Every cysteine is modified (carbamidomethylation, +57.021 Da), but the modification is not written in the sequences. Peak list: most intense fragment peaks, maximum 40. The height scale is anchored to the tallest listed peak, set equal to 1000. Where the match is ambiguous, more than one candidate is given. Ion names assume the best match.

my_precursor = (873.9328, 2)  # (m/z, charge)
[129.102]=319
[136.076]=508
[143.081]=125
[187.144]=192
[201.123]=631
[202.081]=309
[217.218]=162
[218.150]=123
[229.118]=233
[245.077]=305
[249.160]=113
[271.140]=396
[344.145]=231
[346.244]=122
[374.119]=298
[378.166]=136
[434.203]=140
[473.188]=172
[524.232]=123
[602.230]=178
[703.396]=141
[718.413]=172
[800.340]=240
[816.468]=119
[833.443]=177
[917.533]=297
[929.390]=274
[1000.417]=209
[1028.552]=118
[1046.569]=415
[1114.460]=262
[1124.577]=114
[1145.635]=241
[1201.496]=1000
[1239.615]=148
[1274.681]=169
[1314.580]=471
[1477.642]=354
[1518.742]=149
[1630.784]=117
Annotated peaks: 218.150 -> y2; 346.244 -> y3; 703.396 -> y6; 917.533 -> y8; 1046.569 -> y9; 1145.635 -> y10; 1274.681 -> y11; 1518.742 -> y13; 229.118 -> b2; 344.145 -> b3; 473.188 -> b4; 602.230 -> b5; 129.102 -> y1-H2O; 1028.552 -> y9-H2O; 201.123 -> a2; 374.119 -> int(DEE)
Rank 1: DIDEEVETLDELKAK
How sure: firm, 99%
Next best: none found
Modified residues: none
Monoisotopic mass: 1745.8571 Da
Precursor error: -3.5 ppm
Intensity explained: 38%
Backbone bonds with an ion: 9 of 14
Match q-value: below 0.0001
Order not fixed by the main ion series: D1-I2, T8-L9, D10-L12, A14-K15
Probable co-eluting peptide: AAQYISNAEFESMMR (2+), giving 143.081 -> b2; 271.140 -> b3; 434.203 -> b4; 524.232 -> y4; 800.340 -> y6; 929.390 -> y7; 1000.417 -> y8; 1114.460 -> y9; 1201.496 -> y10; 1314.580 -> y11; 1477.642 -> y12

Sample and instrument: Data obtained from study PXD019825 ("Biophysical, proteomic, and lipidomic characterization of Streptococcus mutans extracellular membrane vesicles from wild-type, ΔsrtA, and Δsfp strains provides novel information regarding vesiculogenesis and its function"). The sample was prepared from Streptococcus mutans serotype C. Experimental condition: material: cytoplasmic membrane; medium: Terleckyj defined medium; genotype: srtA deletion. Protease used: trypsin. The instrument used was Q Exactive HF.